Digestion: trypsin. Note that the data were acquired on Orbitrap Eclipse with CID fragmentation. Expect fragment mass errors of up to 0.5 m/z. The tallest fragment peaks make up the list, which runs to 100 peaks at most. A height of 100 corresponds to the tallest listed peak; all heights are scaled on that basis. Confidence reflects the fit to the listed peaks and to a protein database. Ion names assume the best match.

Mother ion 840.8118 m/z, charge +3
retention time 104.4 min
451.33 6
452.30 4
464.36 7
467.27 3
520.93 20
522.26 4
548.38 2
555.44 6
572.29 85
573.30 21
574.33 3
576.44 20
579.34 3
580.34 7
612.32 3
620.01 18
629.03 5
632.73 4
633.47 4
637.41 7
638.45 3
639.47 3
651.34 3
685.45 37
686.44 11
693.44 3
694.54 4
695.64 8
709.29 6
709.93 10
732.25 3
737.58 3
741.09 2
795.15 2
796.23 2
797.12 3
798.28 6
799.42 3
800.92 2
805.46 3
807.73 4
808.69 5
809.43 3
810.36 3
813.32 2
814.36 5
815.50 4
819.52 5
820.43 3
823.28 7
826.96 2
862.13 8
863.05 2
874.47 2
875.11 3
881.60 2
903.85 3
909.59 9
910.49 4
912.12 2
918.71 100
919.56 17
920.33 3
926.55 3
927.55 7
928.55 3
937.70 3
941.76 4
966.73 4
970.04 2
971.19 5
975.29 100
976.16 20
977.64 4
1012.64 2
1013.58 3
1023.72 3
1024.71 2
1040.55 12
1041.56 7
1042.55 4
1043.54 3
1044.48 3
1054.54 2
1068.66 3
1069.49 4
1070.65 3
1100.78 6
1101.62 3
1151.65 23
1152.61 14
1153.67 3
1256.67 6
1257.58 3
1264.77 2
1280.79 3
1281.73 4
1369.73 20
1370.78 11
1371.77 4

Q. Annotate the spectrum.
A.
mz,ion
572.29,y5
926.55,y8 +QIL
1054.54,y9 +Q
1151.65,y10 +P
576.44,y10(2+)
1264.77,y11 +L
651.34,b3 +[TMTpro]-FAQ
814.36,b4 +Y
927.55,b5 +L
1040.55,b6 +I
520.93,b6(2+)
1256.67,b8 +SE
1369.73,b9 +L
918.71,b13(2+)
975.29,b14(2+) +L
685.45,y6 or b9(2+)
573.30,y5+i
928.55,b5+i
1041.56,b6+i
1152.61,y10+i
1257.58,b8+i
1370.78,b9+i

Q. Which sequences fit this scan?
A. [TMTpro]-FAQYLISELPQQILPTAQR
Chance of being right: 99%

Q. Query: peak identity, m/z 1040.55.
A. The m/z 1040.55 peak is b6, meaning the first 6 residues (FAQYLI), charge 1+.

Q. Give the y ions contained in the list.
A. y5, y8, y9, y10 and y11.

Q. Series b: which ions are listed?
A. b3, b4, b5, b6, b8, b9, b13 and b14.